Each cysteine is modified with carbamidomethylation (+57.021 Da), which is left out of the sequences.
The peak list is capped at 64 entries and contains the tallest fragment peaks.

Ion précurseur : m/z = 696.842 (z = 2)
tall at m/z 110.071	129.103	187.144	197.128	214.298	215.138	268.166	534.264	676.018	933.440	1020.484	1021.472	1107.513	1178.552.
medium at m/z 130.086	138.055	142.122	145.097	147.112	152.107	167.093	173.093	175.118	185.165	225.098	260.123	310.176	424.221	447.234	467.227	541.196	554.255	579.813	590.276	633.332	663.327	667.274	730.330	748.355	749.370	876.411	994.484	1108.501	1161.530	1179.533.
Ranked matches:
1) LTASSGQDVSHYK (prob. 99%)
Modified residues: none; Elemental formula: C59H93N17O22; Explained intensity: 74%; Backbone bonds with an ion: 11 of 12
Peaks accounted for:
147.112 → y1
310.176 → y2
447.234 → y3
534.264 → y4
633.332 → y5
748.355 → y6
876.411 → y7
933.440 → y8
467.227 → y8^2
1020.484 → y9
1107.513 → y10
554.255 → y10^2
1178.552 → y11
215.138 → b2
129.103 → y1-18
130.086 → y1-17
1161.530 → y11-17
197.128 → b2-18
268.166 → b3-18
187.144 → a2
145.097 → int TA-28
173.093 → int TA
225.098 → int SH
260.123 → int TAS
110.071 → imm(H)

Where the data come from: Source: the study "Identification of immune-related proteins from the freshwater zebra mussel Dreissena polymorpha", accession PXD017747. The sample derives from Dreissena polymorpha. Proteolytic enzyme: trypsin. Mass spectrometer used: Q Exactive HF.